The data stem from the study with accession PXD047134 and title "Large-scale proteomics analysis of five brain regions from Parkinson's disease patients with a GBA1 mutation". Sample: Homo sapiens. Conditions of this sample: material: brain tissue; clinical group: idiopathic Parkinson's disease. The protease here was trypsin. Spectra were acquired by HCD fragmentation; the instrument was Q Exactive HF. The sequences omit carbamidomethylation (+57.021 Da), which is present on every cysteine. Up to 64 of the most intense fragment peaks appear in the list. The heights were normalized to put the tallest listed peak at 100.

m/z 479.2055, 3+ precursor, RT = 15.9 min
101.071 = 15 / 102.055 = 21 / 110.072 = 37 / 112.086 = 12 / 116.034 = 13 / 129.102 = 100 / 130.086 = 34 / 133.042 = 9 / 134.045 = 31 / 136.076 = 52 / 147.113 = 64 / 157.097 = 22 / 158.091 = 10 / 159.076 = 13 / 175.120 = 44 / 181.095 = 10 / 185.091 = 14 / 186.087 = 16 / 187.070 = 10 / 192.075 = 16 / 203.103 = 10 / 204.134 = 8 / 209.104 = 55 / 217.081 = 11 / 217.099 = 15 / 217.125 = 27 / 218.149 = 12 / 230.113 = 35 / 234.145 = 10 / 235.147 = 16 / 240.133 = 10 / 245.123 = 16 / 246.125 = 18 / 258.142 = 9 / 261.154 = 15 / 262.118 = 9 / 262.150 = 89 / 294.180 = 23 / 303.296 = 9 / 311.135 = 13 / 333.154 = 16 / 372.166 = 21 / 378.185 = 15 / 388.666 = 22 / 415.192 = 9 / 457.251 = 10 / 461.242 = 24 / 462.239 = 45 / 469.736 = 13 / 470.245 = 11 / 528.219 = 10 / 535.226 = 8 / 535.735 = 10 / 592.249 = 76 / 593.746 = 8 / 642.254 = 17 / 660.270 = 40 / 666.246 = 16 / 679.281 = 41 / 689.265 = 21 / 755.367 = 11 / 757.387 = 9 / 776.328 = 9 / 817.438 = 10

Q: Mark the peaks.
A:
m/z 147.113: y1 +K
m/z 204.134: y2 +G
m/z 261.154: y3 +G
m/z 535.226: y6 +GGC
m/z 592.249: y7 +G
m/z 679.281: y8 +S
m/z 776.328: y9 +P
m/z 388.666: y9++
m/z 209.104: b2 +AH
m/z 372.166: b3 +Y
m/z 660.270: b6 +SSN
m/z 129.102: y1-H2O
m/z 130.086: y1-NH3
m/z 528.219: b5-H2O
m/z 642.254: b6-H2O
m/z 110.072: immonium H
m/z 133.042: immonium C(cam)
m/z 136.076: immonium Y

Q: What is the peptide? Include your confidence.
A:
* AHYSSNPSGGGCGGK: almost certain

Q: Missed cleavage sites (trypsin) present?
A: None present.

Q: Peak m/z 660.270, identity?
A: It is b6 at m/z 660.270: the first 6 residues (AHYSSN), charge 1+.

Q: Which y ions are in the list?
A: y1, y2, y3, y6, y7, y8 and y9.